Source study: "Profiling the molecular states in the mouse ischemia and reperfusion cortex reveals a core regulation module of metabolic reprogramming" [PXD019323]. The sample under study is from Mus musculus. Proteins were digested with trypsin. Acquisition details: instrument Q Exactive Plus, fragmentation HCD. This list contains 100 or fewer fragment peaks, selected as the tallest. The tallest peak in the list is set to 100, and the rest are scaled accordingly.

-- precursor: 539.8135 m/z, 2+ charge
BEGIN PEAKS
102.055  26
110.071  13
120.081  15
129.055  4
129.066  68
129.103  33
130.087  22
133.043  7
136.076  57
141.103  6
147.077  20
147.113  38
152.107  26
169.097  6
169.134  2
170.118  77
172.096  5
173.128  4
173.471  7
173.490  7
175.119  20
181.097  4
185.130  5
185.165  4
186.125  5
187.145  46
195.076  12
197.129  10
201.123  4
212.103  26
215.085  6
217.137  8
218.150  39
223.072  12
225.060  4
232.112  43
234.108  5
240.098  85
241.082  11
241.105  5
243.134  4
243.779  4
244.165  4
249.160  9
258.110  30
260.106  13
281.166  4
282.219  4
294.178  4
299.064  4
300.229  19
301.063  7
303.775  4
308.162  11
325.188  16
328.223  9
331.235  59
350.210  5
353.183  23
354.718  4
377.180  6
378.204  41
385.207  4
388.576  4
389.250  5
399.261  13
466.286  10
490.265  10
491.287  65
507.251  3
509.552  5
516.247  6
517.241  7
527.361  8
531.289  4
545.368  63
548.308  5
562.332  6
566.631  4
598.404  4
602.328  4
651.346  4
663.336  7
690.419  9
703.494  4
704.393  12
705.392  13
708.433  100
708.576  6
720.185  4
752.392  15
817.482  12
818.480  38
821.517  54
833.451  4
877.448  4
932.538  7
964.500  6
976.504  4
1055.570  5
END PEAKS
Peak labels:
147.113 → y_1 +K
218.150 → y_2 +A
331.235 → y_3 +L
545.368 → y_4 +K(+86.04)
708.433 → y_5 +Y
354.718 → y_5 2+
821.517 → y_6 +I
258.110 → b_2 +EQ
129.103 → y_1-H2O
130.087 → y_1-NH3
201.123 → y_2-NH3
527.361 → y_4-H2O
240.098 → b_2-H2O
241.082 → b_2-NH3
353.183 → b_3-H2O
516.247 → b_4-H2O
102.055 → a_1
399.261 → int. K(+86.04)LA
491.287 → int. IYK(+86.04)
136.076 → imm Y
Leading candidate: EQIYK(+86.04)LAK
Estimated confidence: good
Molecular formula: C50H83N11O15; Theoretical neutral mass: 1077.6070 Da; Error: +5.0 ppm; Share of listed intensity explained: 46%; Cleavages seen: 6 of 7; Organism: Mus musculus